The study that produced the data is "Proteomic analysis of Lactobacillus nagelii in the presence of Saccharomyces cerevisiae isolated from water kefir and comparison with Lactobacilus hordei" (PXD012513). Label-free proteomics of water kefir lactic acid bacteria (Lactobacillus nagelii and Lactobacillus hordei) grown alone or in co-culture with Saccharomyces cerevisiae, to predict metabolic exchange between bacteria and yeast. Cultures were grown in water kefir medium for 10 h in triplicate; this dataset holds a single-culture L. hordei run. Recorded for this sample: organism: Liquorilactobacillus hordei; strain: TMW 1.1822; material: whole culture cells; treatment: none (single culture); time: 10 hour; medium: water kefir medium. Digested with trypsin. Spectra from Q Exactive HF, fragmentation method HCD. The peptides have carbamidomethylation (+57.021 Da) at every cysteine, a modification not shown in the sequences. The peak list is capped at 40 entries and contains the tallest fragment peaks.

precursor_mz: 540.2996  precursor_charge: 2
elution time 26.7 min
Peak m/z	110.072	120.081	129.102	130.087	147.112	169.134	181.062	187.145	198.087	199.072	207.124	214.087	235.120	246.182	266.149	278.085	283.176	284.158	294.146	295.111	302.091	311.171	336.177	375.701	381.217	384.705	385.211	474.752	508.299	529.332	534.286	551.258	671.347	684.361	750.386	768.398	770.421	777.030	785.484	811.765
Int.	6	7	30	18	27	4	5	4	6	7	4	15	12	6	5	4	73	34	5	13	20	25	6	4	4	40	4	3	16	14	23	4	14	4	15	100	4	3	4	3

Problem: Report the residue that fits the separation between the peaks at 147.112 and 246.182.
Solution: Observed difference: 99.070. Matching residue: valine (V). Residue mass: 99.068.

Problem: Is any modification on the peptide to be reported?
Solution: Yes. Modification list: oxidation on M2.

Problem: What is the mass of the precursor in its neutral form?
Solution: 1078.585 Da, the result of (m/z minus 1.00728) times 2.

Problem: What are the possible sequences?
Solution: {"FM[Oxidation]QKPSVVK": "99%"}

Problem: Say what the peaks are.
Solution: 147.112 = y1; 246.182 = y2; 529.332 = y5; 785.484 = y7; 295.111 = b2; 551.258 = b4; 129.102 = y1-H2O; 130.087 = y1-NH3; 671.347 = b6-CH4SO; 770.421 = b7-CH4SO; 508.299 = p-CH4SO²⁺; 120.081 = Imm-F

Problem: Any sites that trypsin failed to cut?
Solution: No, none.

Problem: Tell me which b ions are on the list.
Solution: b2 and b4.